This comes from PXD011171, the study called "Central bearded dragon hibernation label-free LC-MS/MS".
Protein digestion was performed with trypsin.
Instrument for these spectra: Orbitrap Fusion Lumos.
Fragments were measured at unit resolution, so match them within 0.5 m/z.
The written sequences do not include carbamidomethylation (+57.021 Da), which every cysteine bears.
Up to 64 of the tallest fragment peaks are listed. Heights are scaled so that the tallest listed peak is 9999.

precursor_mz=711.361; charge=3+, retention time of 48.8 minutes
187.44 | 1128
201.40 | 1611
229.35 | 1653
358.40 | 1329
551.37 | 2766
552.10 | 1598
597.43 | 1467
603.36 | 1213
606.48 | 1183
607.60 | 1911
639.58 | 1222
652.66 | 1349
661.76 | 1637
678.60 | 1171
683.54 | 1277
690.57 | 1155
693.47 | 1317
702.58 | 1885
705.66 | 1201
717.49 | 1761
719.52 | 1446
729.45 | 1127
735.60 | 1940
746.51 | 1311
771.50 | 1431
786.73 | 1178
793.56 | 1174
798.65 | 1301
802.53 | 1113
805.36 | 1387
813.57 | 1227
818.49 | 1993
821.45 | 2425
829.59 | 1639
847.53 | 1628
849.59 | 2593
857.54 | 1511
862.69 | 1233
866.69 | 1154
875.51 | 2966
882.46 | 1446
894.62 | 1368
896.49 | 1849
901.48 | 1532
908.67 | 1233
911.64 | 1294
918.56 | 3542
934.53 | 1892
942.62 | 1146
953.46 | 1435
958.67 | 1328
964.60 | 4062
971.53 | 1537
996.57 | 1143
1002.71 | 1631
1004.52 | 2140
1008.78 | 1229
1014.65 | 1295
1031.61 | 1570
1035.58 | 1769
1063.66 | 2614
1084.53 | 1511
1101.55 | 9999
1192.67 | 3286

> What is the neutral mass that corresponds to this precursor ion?
(m/z − 1.00728) × 3 = 2131.061 Da.

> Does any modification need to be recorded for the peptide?
No, none.

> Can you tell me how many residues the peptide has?
Length: 20 residues.

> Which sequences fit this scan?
{"AIGKDNFTAIPEGTNGIEER": 0.99}

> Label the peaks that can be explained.
y5 at 603.36; y6 at 717.49; y7 at 818.49; y8 at 875.51; y9 at 1004.52; y10 at 1101.55; y10++ at 551.37; b7 at 746.51; b8 at 847.53; b9 at 918.56; b10 at 1031.61; y10-NH3 at 1084.53; b7-NH3 at 729.45; b9-NH3 at 901.48; parent-H2O+++ at 705.66

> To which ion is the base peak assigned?
You are looking at y10 at m/z 1101.55, which corresponds to the last 10 residues (PEGTNGIEER), charge 1+.